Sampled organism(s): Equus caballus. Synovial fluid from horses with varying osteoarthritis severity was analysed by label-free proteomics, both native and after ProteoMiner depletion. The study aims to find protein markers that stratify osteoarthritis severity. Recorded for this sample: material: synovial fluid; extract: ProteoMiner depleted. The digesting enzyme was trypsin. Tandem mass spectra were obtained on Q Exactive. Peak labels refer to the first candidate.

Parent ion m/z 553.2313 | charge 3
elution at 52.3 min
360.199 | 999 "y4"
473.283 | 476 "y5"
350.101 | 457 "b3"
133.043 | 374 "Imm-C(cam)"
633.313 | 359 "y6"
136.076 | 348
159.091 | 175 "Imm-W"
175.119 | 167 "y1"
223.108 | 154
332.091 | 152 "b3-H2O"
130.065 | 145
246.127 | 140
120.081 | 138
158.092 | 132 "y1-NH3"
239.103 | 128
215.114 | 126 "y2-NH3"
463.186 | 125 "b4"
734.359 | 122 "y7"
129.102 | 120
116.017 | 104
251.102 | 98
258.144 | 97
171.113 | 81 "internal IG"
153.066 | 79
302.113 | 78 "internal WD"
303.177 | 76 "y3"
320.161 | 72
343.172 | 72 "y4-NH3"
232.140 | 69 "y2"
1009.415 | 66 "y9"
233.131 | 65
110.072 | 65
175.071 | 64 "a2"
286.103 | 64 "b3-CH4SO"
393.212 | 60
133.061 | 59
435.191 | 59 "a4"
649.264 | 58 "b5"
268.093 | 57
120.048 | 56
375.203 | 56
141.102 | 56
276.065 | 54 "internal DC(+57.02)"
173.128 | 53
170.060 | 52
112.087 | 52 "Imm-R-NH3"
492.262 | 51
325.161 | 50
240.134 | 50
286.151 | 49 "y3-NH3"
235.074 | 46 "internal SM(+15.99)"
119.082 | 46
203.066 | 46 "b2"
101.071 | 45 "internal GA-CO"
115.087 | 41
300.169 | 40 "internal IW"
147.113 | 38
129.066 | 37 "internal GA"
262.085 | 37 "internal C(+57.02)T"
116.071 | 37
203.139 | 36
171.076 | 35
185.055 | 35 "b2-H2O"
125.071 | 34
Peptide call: DSM(+15.99)IWDC(+57.02)TC(+57.02)IGAGR - very high, 99%
Error: +1.6 ppm; Explained intensity: 65%; Protein: Fibronectin (FN1, Q28377); Location: 117-130; Taxon: Equus caballus; Neutral mass: 1656.672 Da; Order not fixed by the main ion series: D1-S2, D6-C7